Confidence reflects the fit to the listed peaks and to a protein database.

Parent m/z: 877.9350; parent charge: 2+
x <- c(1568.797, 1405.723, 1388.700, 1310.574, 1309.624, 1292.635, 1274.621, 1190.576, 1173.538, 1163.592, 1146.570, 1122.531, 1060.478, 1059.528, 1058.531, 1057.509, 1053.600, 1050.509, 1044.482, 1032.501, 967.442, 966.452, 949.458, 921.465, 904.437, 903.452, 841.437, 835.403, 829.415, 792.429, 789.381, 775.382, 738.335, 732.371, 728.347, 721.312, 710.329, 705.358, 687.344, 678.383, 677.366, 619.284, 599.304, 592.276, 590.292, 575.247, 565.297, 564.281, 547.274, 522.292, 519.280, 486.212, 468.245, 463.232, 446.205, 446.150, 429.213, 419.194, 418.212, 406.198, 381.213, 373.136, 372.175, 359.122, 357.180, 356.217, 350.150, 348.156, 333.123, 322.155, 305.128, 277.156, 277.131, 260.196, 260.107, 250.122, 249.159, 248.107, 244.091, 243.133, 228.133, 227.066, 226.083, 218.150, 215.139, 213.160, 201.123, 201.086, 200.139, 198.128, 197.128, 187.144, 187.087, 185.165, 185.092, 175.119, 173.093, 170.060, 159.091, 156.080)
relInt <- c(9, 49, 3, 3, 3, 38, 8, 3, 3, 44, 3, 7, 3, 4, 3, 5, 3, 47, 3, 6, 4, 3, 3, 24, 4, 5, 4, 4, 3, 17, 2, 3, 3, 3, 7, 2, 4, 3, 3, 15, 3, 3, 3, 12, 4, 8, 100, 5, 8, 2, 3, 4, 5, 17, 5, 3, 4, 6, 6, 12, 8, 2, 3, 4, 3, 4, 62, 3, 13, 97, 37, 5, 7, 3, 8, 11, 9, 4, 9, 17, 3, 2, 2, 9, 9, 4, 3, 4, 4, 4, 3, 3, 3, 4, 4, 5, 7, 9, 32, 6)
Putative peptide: WYLELEENLPSYAK 0.99
Modified residues: none; Calculated monoisotopic mass: 1753.8563 Da; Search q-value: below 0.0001; Source protein: Ribonucleoside-diphosphate reductase subunit alpha (nrdA, O66503); Species: Aquifex aeolicus; Measured neutral mass: 1753.855 Da
Assigned peaks: immonium W at 159.091 | internal-PS at 185.092 | y2-H2O at 200.139 | y2-NH3 at 201.123 | internal-LE-CO at 215.139 | y2 at 218.150 | internal-EN-H2O at 226.083 | internal-NL at 228.133 | internal-LE at 243.133 | internal-EN at 244.091 | internal-YL-CO at 249.159 | internal-YL at 277.156 | a2 at 322.155 | internal-PSY at 348.156 | b2 at 350.150 | internal-LEL at 356.217 | internal-ELE at 372.175 | internal-EEN at 373.136 | y3 at 381.213 | internal-YLE at 406.198 | internal-PSYA at 419.194 | b3 at 463.232 | y4 at 468.245 | internal-YLEL at 519.280 | a4 at 564.281 | y5 at 565.297 | b4 at 592.276 | a5 at 677.366 | y6 at 678.383 | b5-H2O at 687.344 | b5 at 705.358 | y7 at 792.429 | y8-H2O at 903.452 | y8-NH3 at 904.437 | y8 at 921.465 | y9-H2O at 1032.501 | y9 at 1050.509 | y10-NH3 at 1146.570 | y10 at 1163.592 | b9-NH3 at 1173.538 | b9 at 1190.576 | y11-H2O at 1274.621 | y11 at 1292.635 | y12-NH3 at 1388.700 | y12 at 1405.723 | y13 at 1568.797

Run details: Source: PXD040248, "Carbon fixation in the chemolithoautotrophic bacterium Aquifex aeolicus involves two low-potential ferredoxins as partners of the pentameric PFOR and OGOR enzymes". Organism(s): Aquifex aeolicus. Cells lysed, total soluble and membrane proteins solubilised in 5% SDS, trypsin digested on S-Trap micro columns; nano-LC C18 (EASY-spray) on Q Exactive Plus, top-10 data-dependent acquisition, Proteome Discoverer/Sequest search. The sample: strain: VF5; material: cells; medium: SME mineral medium with thiosulfate under H2/CO2; time: late exponential phase; extract: total protein extract (5% SDS), S-Trap digestion. For digestion, trypsin was used. How were the ions fragmented? By HCD.